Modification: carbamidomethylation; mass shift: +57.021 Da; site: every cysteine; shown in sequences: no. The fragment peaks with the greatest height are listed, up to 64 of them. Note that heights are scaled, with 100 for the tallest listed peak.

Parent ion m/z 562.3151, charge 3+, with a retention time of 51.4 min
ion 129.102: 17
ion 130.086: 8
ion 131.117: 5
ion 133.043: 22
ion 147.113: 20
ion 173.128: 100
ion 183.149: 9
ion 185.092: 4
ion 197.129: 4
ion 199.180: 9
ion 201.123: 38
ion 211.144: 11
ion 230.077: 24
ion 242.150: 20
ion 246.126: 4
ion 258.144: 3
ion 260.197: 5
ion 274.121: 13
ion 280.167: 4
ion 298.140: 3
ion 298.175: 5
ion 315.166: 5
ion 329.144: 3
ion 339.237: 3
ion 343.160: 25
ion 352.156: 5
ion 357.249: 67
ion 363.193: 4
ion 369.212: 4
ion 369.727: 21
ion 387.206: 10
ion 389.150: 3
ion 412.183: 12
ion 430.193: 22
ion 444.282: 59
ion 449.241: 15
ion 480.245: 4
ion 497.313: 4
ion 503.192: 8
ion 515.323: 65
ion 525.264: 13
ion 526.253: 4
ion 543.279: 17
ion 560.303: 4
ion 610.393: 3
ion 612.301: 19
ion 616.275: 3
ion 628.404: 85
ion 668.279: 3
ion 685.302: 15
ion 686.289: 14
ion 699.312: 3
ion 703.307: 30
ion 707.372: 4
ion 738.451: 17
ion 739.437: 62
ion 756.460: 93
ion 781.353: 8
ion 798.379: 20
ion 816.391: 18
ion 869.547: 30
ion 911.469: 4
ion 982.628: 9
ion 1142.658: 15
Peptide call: TVNDICLLQLASPLK - very strong, 99%
Precursor mass error: +0.3 ppm
Share of listed intensity explained: 91%
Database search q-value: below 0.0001
Protein match: Peptidase S1 domain-containing protein (NEZAVI_LOCUS11550, A0A9P0HJT6)
Protein positions: 138-152
Protein's organism: Nezara viridula
Order not fixed by the main ion series: T1-V2
Peak labels:
173.128 a2
756.460 y7
628.404 y6
357.249 y3
515.323 y5
739.437 y7-NH3
444.282 y4
201.123 b2
869.547 y8
703.307 b6
343.160 internal NDI
230.077 internal ND
133.043 immonium C(cam)
430.193 b4
369.727 y7-H2O++
798.379 b7-H2O
242.150 internal LQ
147.113 y1
816.391 b7
738.451 y7-H2O
543.279 b5
129.102 y1-H2O
1142.658 y10
685.302 b6-H2O
274.121 internal IC
525.264 b5-H2O
412.183 b4-H2O
211.144 internal PL
387.206 internal ICL
982.628 y9
183.149 internal PL-CO
130.086 y1-NH3
503.192 internal NDIC
298.175 internal SPL
315.166 b3
260.197 y2
497.313 y5-H2O
185.092 internal SP
246.126 internal IC-CO
911.469 b8-H2O
369.212 internal LASP
526.253 b5-NH3
280.167 internal SPL-H2O
610.393 y6-H2O
339.237 y3-H2O
389.150 internal DIC
329.144 internal VND
298.140 b3-NH3

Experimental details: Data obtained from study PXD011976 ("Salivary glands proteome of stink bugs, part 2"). Species sampled: Nezara viridula. Experimental condition: material: salivary glands; sex and stage: mature female; extract: soluble protein extract, trypsin digest. The digestion used trypsin. Run on Q Exactive Plus.